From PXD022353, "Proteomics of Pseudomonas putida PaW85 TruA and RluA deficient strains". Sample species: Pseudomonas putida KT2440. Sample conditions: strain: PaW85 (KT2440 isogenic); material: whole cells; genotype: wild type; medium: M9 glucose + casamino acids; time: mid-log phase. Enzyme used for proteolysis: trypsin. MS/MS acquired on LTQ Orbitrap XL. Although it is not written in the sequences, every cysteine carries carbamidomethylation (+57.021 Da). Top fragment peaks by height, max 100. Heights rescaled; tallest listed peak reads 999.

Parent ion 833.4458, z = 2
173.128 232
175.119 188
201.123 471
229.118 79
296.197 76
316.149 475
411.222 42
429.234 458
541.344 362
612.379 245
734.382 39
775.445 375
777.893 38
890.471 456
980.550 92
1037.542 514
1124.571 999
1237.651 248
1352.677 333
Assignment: ISLDLSFDYAGPIVR 0.50 / ISLDLSFDYAGPLVR 0.50
These differ only by I and L, which have the same mass.
Neutral mass: 1664.877 Da
Ion assignments for the first candidate:
173.128 → a2
175.119 → y1
201.123 → b2
229.118 → int LD
296.197 → b3-H2O
316.149 → int SLD
411.222 → b4-H2O
429.234 → b4
541.344 → y5
612.379 → y6
775.445 → y7
890.471 → y8
1037.542 → y9
1124.571 → y10
1237.651 → y11
1352.677 → y12